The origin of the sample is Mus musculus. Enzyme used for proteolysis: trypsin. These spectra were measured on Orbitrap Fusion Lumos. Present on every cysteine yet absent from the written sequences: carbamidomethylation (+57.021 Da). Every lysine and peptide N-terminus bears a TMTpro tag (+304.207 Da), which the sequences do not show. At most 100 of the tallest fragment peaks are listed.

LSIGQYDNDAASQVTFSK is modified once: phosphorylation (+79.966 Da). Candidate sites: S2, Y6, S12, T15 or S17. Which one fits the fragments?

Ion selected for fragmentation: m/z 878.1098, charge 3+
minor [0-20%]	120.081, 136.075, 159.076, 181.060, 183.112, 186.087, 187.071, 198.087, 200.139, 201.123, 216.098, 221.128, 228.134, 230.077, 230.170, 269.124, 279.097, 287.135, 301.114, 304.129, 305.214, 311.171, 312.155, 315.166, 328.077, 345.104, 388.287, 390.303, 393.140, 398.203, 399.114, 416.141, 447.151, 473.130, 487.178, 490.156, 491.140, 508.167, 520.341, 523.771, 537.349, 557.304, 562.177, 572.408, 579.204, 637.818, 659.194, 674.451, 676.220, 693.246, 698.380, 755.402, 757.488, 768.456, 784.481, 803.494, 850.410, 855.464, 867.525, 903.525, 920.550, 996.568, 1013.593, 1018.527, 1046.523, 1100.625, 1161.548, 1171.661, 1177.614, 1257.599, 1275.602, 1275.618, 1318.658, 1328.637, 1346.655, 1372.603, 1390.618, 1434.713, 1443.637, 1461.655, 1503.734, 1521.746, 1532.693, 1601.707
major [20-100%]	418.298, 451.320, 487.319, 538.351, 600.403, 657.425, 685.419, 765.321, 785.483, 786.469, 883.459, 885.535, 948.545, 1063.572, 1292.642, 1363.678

site: S2 | peptide: LS(+79.97)IGQYDNDAASQVTFSK. A modification at S2 accounts for b3+ at 698.380, b4+ at 755.402 and b5+ at 883.459, whereas one at Y6 does not. The ions b5+ at 883.459, b6+ at 1046.523 and b9+ at 1390.618 fit S2 and not S12. When tested against b5+ at 883.459, y5+ at 885.535 and b9+ at 1390.618, the placement at S2 holds and the placement at T15 does not.

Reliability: 99%
Interpreted peaks: y1+ 451.320; y2+ 538.351; y3+ 685.419; y4+ 786.469; y5+ 885.535; y6+ 1013.593; y7+ 1100.625; y8+ 1171.661; b1+ 418.298; b3+ 698.380; b4+ 755.402; b5+ 883.459; b6+ 1046.523; b7+ 1161.548; b8+ 1275.602; b9+ 1390.618; b10+ 1461.655; b11+ 1532.693; y2-H2O+ 520.341; y4-H2O+ 768.456; y5-H2O+ 867.525; y6-NH3+ 996.568; b2-H3PO4+ 487.319; b3-H3PO4+ 600.403; b4-H3PO4+ 657.425; b5-H3PO4+ 785.483; b6-H3PO4+ 948.545; b7-H3PO4+ 1063.572; b8-H3PO4+ 1177.614; b9-H3PO4+ 1292.642; b9-H2O+ 1372.603; b10-H3PO4+ 1363.678; b10-H2O+ 1443.637; b11-H3PO4+ 1434.713; b12-H3PO4+ 1521.746; b12-H2O+ 1601.707; a1+ 390.303; a2+ 557.304; a5+ 855.464; a6+ 1018.527; internal AS 159.076; internal VT-H2O 183.112; internal GQ 186.087; internal DA 187.071; internal SQ-H2O 198.087; internal QV-CO 200.139; internal VT 201.123; internal SQ 216.098; internal QV 228.134; internal DN 230.077; internal ASQ-H2O 269.124; internal YD 279.097; internal ASQ 287.135; internal NDA 301.114; internal SQV 315.166; internal DND 345.104; internal YDN 393.140; internal DNDA 416.141; internal YDND 508.167; F immonium 120.081; Y immonium 136.075; tag ion 305.214